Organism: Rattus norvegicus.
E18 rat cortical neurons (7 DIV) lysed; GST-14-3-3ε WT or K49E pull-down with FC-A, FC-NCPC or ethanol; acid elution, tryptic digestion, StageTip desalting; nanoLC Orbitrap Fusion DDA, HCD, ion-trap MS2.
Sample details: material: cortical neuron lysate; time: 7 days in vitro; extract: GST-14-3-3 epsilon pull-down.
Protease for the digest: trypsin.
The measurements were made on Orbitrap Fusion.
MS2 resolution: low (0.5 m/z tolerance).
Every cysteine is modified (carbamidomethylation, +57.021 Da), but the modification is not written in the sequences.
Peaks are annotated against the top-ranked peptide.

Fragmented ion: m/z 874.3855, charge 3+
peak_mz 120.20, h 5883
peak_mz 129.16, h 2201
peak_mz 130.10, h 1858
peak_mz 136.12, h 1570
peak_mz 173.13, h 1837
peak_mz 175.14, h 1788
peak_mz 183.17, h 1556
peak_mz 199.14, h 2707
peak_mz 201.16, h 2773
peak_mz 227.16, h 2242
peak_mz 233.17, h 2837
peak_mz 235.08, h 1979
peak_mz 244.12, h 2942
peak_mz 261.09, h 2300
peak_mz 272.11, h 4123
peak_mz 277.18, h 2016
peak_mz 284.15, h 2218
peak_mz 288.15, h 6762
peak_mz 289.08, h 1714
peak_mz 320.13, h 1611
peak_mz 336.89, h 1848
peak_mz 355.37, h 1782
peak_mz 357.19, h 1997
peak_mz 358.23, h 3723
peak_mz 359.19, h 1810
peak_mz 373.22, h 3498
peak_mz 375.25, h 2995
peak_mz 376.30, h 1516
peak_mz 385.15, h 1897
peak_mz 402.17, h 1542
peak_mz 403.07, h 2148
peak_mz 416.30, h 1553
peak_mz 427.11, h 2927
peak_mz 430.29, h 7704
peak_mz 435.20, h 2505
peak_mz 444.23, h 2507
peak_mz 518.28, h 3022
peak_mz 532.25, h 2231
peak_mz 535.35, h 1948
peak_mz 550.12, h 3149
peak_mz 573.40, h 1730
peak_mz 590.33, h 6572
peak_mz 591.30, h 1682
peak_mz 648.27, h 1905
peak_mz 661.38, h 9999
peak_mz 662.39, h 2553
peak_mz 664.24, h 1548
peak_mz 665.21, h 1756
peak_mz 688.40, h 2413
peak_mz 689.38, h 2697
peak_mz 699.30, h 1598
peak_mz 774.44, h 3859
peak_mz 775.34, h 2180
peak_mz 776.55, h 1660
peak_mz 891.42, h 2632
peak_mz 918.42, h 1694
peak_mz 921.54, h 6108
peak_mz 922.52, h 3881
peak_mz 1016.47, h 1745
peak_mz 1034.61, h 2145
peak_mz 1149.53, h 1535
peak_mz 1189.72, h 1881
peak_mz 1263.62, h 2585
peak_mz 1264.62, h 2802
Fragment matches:
mz,ion
120.20,immonium F
129.16,y1-H2O+
357.19,b3-H2O+
358.23,b3-NH3+
373.22,y3+
375.25,b3+
430.29,y4+
535.35,b4+
590.33,y5+
591.30,y5+ 13C
648.27,b5+
661.38,y6+
662.39,y6+ 13C
774.44,y7+
775.34,y7+ 13C
891.42,b7+
921.54,y8+
922.52,y8+ 13C
1016.47,b17++
1034.61,y9+
1149.53,y10+
1264.62,y11+
Suggested sequence: QVM(ox)CLQDFFGDDDIFIACGPEK
Estimated confidence: confident, 99%
Calculated monoisotopic mass: 2620.1284 Da; Matched intensity: 46%; Bond coverage: 13 of 21; Source protein: Serine/threonine-protein kinase DCLK1 (Dclk1, A0A8I5ZWQ8); Position in protein: 241-262; Protein's organism: Rattus norvegicus; Precursor neutral mass: 2620.135 Da